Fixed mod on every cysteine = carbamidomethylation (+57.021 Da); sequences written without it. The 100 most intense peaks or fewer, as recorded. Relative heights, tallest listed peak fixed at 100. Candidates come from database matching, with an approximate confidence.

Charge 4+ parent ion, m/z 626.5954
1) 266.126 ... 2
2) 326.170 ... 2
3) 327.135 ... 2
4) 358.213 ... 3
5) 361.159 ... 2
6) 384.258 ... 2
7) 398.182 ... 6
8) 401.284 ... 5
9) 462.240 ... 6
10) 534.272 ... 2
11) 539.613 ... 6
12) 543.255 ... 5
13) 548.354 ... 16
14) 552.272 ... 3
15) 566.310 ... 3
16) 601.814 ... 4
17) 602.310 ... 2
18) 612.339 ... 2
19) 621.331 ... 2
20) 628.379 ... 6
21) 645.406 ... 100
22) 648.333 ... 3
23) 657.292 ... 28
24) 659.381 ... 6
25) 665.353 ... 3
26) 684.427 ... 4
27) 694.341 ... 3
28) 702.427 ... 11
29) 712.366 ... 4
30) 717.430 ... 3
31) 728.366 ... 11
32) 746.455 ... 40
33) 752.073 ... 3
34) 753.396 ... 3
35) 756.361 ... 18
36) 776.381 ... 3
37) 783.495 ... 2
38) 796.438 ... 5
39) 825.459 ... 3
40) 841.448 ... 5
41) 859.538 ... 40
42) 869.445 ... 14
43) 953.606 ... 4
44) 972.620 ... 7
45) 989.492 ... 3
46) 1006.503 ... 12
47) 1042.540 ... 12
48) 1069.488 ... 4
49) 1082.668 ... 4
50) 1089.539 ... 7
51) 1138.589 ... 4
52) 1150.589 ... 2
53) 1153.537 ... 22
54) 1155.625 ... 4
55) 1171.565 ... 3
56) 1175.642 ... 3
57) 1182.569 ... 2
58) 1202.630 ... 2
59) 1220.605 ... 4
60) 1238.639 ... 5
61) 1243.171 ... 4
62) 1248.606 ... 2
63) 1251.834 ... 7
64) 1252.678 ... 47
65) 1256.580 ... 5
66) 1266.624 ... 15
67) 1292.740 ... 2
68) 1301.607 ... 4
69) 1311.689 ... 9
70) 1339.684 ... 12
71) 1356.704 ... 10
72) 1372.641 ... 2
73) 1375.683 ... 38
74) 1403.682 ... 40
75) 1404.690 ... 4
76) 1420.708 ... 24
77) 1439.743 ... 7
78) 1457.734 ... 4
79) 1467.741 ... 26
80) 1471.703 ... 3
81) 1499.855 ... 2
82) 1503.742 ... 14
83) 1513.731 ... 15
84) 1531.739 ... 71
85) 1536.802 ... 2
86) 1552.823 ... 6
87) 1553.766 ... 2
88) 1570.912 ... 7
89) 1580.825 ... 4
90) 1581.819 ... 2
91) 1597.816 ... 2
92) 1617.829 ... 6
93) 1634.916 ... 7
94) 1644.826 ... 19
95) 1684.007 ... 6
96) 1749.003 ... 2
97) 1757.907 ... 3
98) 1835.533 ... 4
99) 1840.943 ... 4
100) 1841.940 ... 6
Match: EREQNVLHM[Oxidation]LHQILTPFLLR
Chance of being right: 99%
PTMs: oxidation on M9
Molecular formula: C112H183N33O30S
Precursor mass error: -0.2 ppm
Explained intensity: 68%
Protein's organism: Mus musculus
Neutral mass: 2502.352 Da
Annotated peaks: [(401.284, "y3"), (548.354, "y4"), (645.406, "y5"), (746.455, "y6"), (859.538, "y7"), (972.620, "y8"), (1634.916, "y13"), (543.255, "b4"), (657.292, "b5"), (756.361, "b6"), (869.445, "b7"), (1006.503, "b8"), (1153.537, "b9"), (1266.624, "b10"), (1403.682, "b11"), (1531.739, "b12"), (1644.826, "b13"), (1757.907, "b14"), (384.258, "y3-NH3"), (628.379, "y5-NH3"), (1082.668, "y9-H2O"), (1570.912, "y13-CH4SO"), (1684.007, "y14-CH4SO"), (1089.539, "b9-CH4SO"), (1202.630, "b10-CH4SO"), (1248.606, "b10-H2O"), (1339.684, "b11-CH4SO"), (1467.741, "b12-CH4SO"), (1513.731, "b12-H2O"), (1580.825, "b13-CH4SO"), (1840.943, "b15-H2O"), (1841.940, "b15-NH3"), (728.366, "a6"), (841.448, "a7"), (1375.683, "a11"), (1503.742, "a12"), (266.126, "HQ internal"), (358.213, "PFL internal"), (398.182, "LHM[Oxidation] internal"), (1404.690, "b11 M+1"), (1581.819, "b13-CH4SO M+1")]

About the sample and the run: Biological source: Mus musculus. Protein digestion was performed with trypsin. Data were collected on timsTOF Pro. Peaks come from MaxQuant's processed lists, in which most multiply charged fragments are given as 1+.